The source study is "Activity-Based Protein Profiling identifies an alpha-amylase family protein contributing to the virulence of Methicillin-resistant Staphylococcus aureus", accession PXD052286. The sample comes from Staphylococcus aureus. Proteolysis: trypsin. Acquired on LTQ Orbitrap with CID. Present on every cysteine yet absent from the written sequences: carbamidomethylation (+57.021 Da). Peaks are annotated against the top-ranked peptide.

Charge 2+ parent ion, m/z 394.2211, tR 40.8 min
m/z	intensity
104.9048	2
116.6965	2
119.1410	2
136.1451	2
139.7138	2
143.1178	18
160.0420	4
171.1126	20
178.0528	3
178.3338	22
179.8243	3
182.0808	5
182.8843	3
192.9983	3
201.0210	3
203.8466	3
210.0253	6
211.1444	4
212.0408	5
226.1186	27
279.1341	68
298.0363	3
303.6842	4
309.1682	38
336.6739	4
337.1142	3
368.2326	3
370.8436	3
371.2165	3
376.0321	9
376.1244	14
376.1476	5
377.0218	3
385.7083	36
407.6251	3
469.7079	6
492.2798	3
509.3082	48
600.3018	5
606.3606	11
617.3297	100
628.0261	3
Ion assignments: y1 +Y at 182.0808; y2 +P at 279.1341; y5 +PQL at 617.3297; b2 +GL at 171.1126; b5 +PQL at 509.3082; b6 +P at 606.3606; y5-NH3 at 600.3018; b5-NH3 at 492.2798; a2 at 143.1178; precursor-NH3²⁺ at 385.7083; internal LP at 211.1444; internal PQ at 226.1186
First choice: GLPQLPY (about even, 60%)
Neutral mass: 786.428 Da